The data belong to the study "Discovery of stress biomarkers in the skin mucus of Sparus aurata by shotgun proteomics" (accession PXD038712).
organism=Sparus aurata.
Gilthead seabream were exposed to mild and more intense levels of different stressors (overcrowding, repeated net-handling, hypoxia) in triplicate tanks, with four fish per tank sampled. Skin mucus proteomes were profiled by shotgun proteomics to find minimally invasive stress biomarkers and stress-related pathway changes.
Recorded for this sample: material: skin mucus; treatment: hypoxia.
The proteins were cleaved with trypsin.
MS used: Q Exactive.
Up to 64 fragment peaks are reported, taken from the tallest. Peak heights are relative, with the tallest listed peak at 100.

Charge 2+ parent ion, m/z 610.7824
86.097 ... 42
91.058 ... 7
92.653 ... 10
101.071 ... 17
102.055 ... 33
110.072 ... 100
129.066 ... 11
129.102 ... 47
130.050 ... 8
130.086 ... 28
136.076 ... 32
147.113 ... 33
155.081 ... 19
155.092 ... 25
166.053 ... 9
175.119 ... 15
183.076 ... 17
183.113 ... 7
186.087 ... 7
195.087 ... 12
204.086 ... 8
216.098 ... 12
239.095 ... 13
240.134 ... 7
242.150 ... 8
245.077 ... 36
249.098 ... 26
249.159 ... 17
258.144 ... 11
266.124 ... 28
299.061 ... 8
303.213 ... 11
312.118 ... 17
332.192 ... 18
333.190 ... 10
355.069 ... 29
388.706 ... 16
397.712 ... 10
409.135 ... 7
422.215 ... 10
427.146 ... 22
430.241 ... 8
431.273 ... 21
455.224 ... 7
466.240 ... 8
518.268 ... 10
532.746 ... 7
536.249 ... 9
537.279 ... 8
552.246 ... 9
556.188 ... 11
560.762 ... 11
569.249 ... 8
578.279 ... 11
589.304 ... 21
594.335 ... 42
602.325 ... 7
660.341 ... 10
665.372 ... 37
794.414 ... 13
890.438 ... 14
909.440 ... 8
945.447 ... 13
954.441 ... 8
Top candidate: [Gln->pyro-Glu]-QAEDEAYQRK
Confidence: almost certain, 99%
Calculated monoisotopic mass: 1219.5469 Da | Explained intensity: 42% | Source protein: Plectin b (LOC115567390, A0A671WSJ2) | Location: 1923-1932 | Species: Sparus aurata | Precursor neutral mass: 1219.550 Da
Peak assignments:
86.097 ... 42 n/a
91.058 ... 7 n/a
92.653 ... 10 n/a
101.071 ... 17 imm Q
102.055 ... 33 imm E
110.072 ... 100 n/a
129.066 ... 11 n/a
129.102 ... 47 y1-H2O+
130.050 ... 8 n/a
130.086 ... 28 y1-NH3+
136.076 ... 32 imm Y
147.113 ... 33 y1+
155.081 ... 19 a2+
155.092 ... 25 n/a
166.053 ... 9 n/a
175.119 ... 15 n/a
183.076 ... 17 b2+
183.113 ... 7 n/a
186.087 ... 7 n/a
195.087 ... 12 n/a
204.086 ... 8 n/a
216.098 ... 12 n/a
239.095 ... 13 n/a
240.134 ... 7 n/a
242.150 ... 8 n/a
245.077 ... 36 n/a
249.098 ... 26 n/a
249.159 ... 17 n/a
258.144 ... 11 n/a
266.124 ... 28 n/a
299.061 ... 8 n/a
303.213 ... 11 y2+
312.118 ... 17 b3+
332.192 ... 18 n/a
333.190 ... 10 y5++
355.069 ... 29 n/a
388.706 ... 16 y6-H2O++
397.712 ... 10 y6++
409.135 ... 7 b4-H2O+
422.215 ... 10 n/a
427.146 ... 22 b4+
430.241 ... 8 n/a
431.273 ... 21 y3+
455.224 ... 7 y7++
466.240 ... 8 n/a
518.268 ... 10 n/a
532.746 ... 7 n/a
536.249 ... 9 n/a
537.279 ... 8 n/a
552.246 ... 9 n/a
556.188 ... 11 b5+
560.762 ... 11 n/a
569.249 ... 8 n/a
578.279 ... 11 n/a
589.304 ... 21 n/a
594.335 ... 42 y4+
602.325 ... 7 n/a
660.341 ... 10 n/a
665.372 ... 37 y5+
794.414 ... 13 y6+
890.438 ... 14 n/a
909.440 ... 8 y7+
945.447 ... 13 n/a
954.441 ... 8 n/a